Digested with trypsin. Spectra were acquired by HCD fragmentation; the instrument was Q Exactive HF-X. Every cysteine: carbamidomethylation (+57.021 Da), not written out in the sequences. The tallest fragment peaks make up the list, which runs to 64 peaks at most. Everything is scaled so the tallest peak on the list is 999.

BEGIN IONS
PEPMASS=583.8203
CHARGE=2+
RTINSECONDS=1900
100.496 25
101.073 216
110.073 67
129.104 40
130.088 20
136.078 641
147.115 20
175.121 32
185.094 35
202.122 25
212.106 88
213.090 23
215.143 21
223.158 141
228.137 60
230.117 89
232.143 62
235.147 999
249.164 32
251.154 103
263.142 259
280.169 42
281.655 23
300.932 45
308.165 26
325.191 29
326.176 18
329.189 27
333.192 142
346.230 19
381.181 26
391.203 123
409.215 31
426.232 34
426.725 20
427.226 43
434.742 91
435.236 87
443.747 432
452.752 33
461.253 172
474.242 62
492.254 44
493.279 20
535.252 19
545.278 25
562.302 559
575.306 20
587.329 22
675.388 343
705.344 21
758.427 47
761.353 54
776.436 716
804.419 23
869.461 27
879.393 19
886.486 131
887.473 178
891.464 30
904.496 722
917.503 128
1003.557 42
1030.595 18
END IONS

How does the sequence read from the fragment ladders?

Precursor record: m/z 583.8203 | charge 2+ | neutral mass 1165.626 Da.

y ladder (C-terminus first), start = water + proton (19.018):
y1 175.121: +156.103 = R
y2 232.143: +57.022 = G
y3 333.192: +101.049 = T
y4 461.253: +128.061 = Q
y5 562.302: +101.049 = T
y6 675.388: +113.086 = L/I
y7 776.436: +101.048 = T
y8 904.496: +128.060 = Q
y9 1003.557: +99.061 = V
Gap from the last y ion to MH+: 163.08 = Y

The b ions, taken from the N-terminus, build up from a proton (1.007):
b2 263.142: +262.135 = a gap (could be V + Y, in either order)
b3 391.203: +128.061 = Q
b4 492.254: +101.051 = T

The peptide that matches is YVQTLTQTGR, with a calculated mass of 1165.609 Da. Note that the steps do not separate L from I.

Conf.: 99%
Peak assignments:
  101.07 immonium Q
  136.08 immonium Y
  175.12 y1
  202.12 int. QT-CO
  212.11 int. QT-H2O
  215.14 int. TL
  228.14 int. VQ
  230.12 int. QT
  232.14 y2
  235.15 a2
  263.14 b2
  281.66 y5^2
  329.19 y6-H2O^2
  333.19 y3
  391.20 b3
  443.75 y8-H2O^2
  452.75 y8^2
  461.25 y4
  474.24 b4-H2O
  492.25 b4
  493.28 y9-H2O^2
  545.28 y5-NH3
  562.30 y5
  575.31 p-NH3^2
  587.33 b5-H2O
  675.39 y6
  758.43 y7-H2O
  776.44 y7
  886.49 y8-H2O
  887.47 y8-NH3
  904.50 y8
  1003.56 y9